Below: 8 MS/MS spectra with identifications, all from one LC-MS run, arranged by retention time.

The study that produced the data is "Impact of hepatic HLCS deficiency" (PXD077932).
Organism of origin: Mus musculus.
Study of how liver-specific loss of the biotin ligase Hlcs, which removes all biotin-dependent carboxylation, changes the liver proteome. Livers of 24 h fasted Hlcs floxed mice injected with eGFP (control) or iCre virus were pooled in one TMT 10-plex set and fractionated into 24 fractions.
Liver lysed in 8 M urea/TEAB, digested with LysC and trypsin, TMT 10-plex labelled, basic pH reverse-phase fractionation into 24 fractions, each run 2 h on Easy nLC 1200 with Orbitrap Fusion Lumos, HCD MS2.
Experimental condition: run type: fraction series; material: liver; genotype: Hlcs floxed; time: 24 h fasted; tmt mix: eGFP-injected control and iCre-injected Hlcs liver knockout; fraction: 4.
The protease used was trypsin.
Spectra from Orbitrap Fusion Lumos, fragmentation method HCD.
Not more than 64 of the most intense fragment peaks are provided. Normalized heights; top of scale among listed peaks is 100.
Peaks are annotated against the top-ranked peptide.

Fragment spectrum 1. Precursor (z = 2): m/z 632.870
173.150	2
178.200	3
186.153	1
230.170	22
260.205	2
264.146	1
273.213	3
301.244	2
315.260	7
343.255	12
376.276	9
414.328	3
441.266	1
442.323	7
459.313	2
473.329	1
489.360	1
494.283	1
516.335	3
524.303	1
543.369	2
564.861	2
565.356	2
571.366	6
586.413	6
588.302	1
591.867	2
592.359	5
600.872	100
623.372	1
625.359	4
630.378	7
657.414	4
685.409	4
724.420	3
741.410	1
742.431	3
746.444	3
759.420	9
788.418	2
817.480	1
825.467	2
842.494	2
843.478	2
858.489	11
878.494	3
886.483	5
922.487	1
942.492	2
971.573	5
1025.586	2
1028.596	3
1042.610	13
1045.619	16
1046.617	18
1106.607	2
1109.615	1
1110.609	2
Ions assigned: {"376.276": "y1 +K[+229.1629]", "922.487": "y6", "343.255": "b1 +[+229.1629]-L", "442.323": "b2 +V", "571.366": "b3 +E", "685.409": "b4 +N", "742.431": "b5 +G", "459.313": "y2-CH4SO", "516.335": "y3-CH4SO", "630.378": "y4-CH4SO", "759.420": "y5-CH4SO", "858.489": "y6-CH4SO", "724.420": "b5-H2O", "825.467": "b6-CH4SO", "315.260": "a1", "414.328": "a2", "543.369": "a3", "657.414": "a4", "600.872": "precursor-CH4SO²⁺", "230.170": "tag ion"}
Peptide: [+229.1629]-LVENGM[+15.9949]K[+229.1629] [high, 99%]
PTMs: a TMT 6/10/11-plex tag on the N-terminus, oxidation on M6 and a TMT 6/10/11-plex tag on K7 | Matched intensity: 63% | Bonds covered: 6 of 6 | Order not shown by the fragments: none

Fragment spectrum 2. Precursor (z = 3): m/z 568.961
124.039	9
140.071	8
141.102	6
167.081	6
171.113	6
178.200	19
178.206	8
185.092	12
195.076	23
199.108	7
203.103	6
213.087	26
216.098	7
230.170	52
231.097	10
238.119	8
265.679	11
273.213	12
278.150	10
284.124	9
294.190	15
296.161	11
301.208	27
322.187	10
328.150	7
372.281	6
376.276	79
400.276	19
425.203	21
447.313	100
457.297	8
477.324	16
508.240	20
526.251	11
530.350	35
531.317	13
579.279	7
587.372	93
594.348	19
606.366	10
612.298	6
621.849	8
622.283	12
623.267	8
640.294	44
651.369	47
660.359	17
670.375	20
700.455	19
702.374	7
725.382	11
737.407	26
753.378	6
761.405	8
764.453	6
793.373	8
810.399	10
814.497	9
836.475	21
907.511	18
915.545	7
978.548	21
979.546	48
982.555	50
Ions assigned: {"376.276": "y1 +K[+229.1629]", "447.313": "y2 +A", "594.348": "y3 +M[+15.9949]", "651.369": "y4 +G", "764.453": "y5 +L", "979.546": "y7 +TN", "702.374": "y11²⁺", "231.097": "b2 +ET", "530.350": "y3-CH4SO", "587.372": "y4-CH4SO", "700.455": "y5-CH4SO", "814.497": "y6-CH4SO", "915.545": "y7-CH4SO", "670.375": "y11-CH4SO²⁺", "213.087": "b2-H2O", "284.124": "b3-H2O", "579.279": "b6-H2O", "203.103": "a2", "278.150": "PPT-H2O internal", "296.161": "PPT internal", "328.150": "PTE internal", "425.203": "PPTE internal", "526.251": "PPTET internal", "640.294": "PPTETN internal", "230.170": "tag ion"}
Peptide: ETAPPTETNLGM[+15.9949]AK[+229.1629] [high, 99%]
PTMs: oxidation on M12 and a TMT 6/10/11-plex tag on K14 | Matched intensity: 58% | Bonds covered: 8 of 13 | Order not shown by the fragments: E1-T2, P4-E7, T8-N9

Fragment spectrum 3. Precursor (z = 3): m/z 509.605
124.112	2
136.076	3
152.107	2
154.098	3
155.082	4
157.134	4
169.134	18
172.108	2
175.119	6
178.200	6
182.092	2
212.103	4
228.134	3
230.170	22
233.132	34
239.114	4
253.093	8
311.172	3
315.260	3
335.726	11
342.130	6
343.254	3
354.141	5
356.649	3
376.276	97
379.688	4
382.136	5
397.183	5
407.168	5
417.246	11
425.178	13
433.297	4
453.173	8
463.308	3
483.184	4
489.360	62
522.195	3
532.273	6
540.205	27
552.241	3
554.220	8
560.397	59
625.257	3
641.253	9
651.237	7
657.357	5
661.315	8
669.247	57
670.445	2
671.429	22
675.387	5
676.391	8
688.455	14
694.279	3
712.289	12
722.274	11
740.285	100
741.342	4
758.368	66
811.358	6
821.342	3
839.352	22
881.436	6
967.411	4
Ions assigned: {"376.276": "y1 +K[+229.1629]", "489.360": "y2 +L", "560.397": "y3 +A", "688.455": "y4 +Q", "425.178": "b4", "540.205": "b5 +D", "669.247": "b6 +E", "740.285": "b7 +A", "839.352": "b8 +V", "967.411": "b9 +Q", "670.445": "y4-H2O", "671.429": "y4-NH3", "407.168": "b4-H2O", "522.195": "b5-H2O", "651.237": "b6-H2O", "722.274": "b7-H2O", "821.342": "b8-H2O", "397.183": "a4", "641.253": "a6", "712.289": "a7", "811.358": "a8", "228.134": "VQ internal", "239.114": "TH internal", "253.093": "HD internal", "354.141": "THD internal", "382.136": "HDE internal", "453.173": "HDEA internal", "483.184": "THDE internal", "230.170": "tag ion"}
Peptide: DATHDEAVQALK[+229.1629] [high, 99%]
PTMs: a TMT 6/10/11-plex tag on K12 | Matched intensity: 69% | Bonds covered: 8 of 11 | Order not shown by the fragments: D1-H4

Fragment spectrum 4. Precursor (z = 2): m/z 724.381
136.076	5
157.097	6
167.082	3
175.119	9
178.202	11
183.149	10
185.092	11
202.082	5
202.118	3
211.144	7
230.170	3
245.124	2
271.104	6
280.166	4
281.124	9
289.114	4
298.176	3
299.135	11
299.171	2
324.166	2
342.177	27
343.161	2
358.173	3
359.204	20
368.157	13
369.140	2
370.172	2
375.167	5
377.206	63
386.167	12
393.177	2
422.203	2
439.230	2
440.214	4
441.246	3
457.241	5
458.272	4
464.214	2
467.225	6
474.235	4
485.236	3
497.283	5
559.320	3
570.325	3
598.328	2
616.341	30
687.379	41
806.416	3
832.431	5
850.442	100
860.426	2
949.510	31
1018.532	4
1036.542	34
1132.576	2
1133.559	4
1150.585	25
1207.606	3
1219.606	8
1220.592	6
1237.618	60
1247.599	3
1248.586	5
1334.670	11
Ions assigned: {"175.119": "y1 +R", "359.204": "y3 +PS", "458.272": "y4 +V", "559.320": "y5 +T", "616.341": "y6 +G", "687.379": "y7 +A", "850.442": "y8 +Y", "949.510": "y9 +V", "1036.542": "y10 +S", "1150.585": "y11 +N", "1237.618": "y12 +S", "1334.670": "y13 +P", "211.144": "b2 +LP", "298.176": "b3 +S", "245.124": "y2-NH3", "342.177": "y3-NH3", "441.246": "y4-NH3", "1018.532": "y10-H2O", "1132.576": "y11-H2O", "1133.559": "y11-NH3", "1219.606": "y12-H2O", "1220.592": "y12-NH3", "280.166": "b3-H2O", "183.149": "a2", "157.097": "PS-CO internal", "167.082": "PS-H2O internal", "185.092": "PS internal", "202.082": "SN internal", "271.104": "SNS-H2O internal", "281.124": "PSN-H2O internal", "289.114": "SNS internal", "299.135": "PSN internal", "386.167": "PSNS internal", "393.177": "YAGT internal", "464.214": "NSVY internal", "485.236": "PSNSV internal", "136.076": "Imm-Y"}
Peptide: LPSNSVYAGTVPSR [high, 99%]
PTMs: none | Matched intensity: 76% | Bonds covered: 12 of 13 | Order not shown by the fragments: P12-S13

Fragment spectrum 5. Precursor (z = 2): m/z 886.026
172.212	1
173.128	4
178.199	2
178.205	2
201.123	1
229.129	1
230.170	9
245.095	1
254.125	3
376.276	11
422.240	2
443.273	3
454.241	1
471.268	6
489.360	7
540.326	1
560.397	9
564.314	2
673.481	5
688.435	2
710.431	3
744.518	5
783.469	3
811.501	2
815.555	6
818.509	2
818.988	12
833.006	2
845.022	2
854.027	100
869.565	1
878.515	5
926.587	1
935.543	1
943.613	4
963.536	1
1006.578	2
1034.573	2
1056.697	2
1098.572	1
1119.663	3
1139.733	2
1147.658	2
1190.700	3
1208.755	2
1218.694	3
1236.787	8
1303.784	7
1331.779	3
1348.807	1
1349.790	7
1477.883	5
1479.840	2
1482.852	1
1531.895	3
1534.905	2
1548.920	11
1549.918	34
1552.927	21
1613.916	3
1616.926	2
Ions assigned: {"376.276": "y1 +K[+229.1629]", "489.360": "y2 +L", "560.397": "y3 +A", "673.481": "y4 +I", "744.518": "y5 +A", "815.555": "y6 +A", "943.613": "y7 +Q", "1056.697": "y8 +L", "201.123": "b2 +SI", "471.268": "b4 +NR", "1098.572": "b10", "926.587": "y7-NH3", "1139.733": "y9-CH4SO", "1236.787": "y10-CH4SO", "454.241": "b4-NH3", "963.536": "b9-CH4SO", "1034.573": "b10-CH4SO", "1147.658": "b11-CH4SO", "1218.694": "b12-CH4SO", "1331.779": "b13-CH4SO", "173.128": "a2", "443.273": "a4", "854.027": "precursor-CH4SO²⁺", "230.170": "tag ion"}
Peptide: SINRPM[+15.9949]LQAAIALK[+229.1629] [fairly high, 95%]
PTMs: oxidation on M6 and a TMT 6/10/11-plex tag on K14 | Matched intensity: 55% | Bonds covered: 10 of 13 | Order not shown by the fragments: S1-I2, N3-R4, P5-M6

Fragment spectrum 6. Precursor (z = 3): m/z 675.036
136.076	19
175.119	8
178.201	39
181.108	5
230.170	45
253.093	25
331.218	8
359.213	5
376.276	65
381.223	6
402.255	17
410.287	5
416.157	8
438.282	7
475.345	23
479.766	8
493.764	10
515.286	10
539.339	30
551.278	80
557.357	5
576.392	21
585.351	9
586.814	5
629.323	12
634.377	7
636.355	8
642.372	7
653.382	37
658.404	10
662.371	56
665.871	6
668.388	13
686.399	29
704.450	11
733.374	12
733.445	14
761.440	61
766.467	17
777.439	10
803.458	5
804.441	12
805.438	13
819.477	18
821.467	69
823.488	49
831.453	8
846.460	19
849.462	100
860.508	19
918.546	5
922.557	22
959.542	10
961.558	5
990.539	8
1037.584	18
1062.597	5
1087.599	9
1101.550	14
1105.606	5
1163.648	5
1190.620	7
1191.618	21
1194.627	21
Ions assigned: {"376.276": "y1 +K[+229.1629]", "539.339": "y2 +Y", "653.382": "y3 +N", "766.467": "y4 +L", "823.488": "y5 +G", "922.557": "y6 +V", "1037.584": "y7 +D", "438.282": "b4", "585.351": "b5 +F", "686.399": "b6 +T", "849.462": "b7 +Y", "493.764": "b8²⁺ +H", "1101.550": "b9 +D", "551.278": "b9²⁺", "629.323": "b11²⁺ +VG", "636.355": "y3-NH3", "668.388": "b6-H2O", "831.453": "b7-H2O", "410.287": "a4", "557.357": "a5", "658.404": "a6", "821.467": "a7", "253.093": "HD internal", "416.157": "YHD internal", "136.076": "Imm-Y", "230.170": "tag ion"}
Peptide: RPAIFTYHDVGLNYK[+229.1629] [high, 99%]
PTMs: a TMT 6/10/11-plex tag on K15 | Matched intensity: 57% | Bonds covered: 11 of 14 | Order not shown by the fragments: R1-I4

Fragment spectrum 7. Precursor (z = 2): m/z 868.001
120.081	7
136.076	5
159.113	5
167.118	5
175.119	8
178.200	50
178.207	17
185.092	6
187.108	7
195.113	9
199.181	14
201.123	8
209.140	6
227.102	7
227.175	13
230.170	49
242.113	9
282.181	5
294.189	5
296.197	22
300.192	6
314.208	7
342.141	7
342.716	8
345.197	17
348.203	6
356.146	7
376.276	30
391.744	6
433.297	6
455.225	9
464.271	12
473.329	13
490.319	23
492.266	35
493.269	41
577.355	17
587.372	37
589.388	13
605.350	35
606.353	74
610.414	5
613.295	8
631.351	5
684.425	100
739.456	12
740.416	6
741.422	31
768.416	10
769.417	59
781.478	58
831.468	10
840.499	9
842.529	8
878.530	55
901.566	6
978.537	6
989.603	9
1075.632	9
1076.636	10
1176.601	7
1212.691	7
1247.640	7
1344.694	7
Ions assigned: {"376.276": "y1 +K[+229.1629]", "433.297": "y2 +G", "490.319": "y3 +G", "587.372": "y4 +P", "684.425": "y5 +P", "781.478": "y6 +P", "878.530": "y7 +P", "613.295": "b8-H2O", "296.197": "LSL-H2O internal", "314.208": "LSL internal", "230.170": "tag ion"}
Peptide: ASGTGGLSLLPPPPGGK[+229.1629] [fairly high, 90%]
PTMs: a TMT 6/10/11-plex tag on K17 | Matched intensity: 35% | Bonds covered: 7 of 16 | Order not shown by the fragments: A1-L10

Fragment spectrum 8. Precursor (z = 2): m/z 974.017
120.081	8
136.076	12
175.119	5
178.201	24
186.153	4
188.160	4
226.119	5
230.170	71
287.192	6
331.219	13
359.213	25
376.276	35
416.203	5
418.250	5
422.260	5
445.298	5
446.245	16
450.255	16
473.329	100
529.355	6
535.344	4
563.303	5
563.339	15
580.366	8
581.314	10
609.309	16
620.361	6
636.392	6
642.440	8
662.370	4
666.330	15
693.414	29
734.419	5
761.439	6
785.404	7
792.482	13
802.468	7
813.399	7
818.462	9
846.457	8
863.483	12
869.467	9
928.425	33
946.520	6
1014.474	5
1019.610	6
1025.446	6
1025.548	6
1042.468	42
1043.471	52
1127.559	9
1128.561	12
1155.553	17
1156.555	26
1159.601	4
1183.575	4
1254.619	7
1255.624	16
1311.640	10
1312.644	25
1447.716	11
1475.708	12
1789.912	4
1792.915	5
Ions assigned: {"376.276": "y1 +K[+229.1629]", "473.329": "y2 +P", "636.392": "y3 +Y", "693.414": "y4 +G", "792.482": "y5 +V", "1019.610": "y7 +NI", "359.213": "b1 +[+229.1629]-E", "446.245": "b2 +S", "609.309": "b3 +Y", "666.330": "b4 +G", "813.399": "b5 +F", "928.425": "b6 +N[+0.9840]", "1042.468": "b7 +N", "1155.553": "b8 +I", "1254.619": "b9 +V", "1311.640": "b10 +G", "1025.446": "b7-NH3", "331.219": "a1", "418.250": "a2", "581.314": "a3", "785.404": "a5", "1014.474": "a7", "1127.559": "a8", "120.081": "Imm-F", "136.076": "Imm-Y", "230.170": "tag ion", "1043.471": "b7+i", "1128.561": "a8+i"}
Peptide: [+229.1629]-ESYGFN[+0.9840]NIVGYPK[+229.1629] [high, 99%]
PTMs: a TMT 6/10/11-plex tag on the N-terminus, deamidation on N6 and a TMT 6/10/11-plex tag on K13 | Matched intensity: 65% | Bonds covered: 12 of 12 | Order not shown by the fragments: none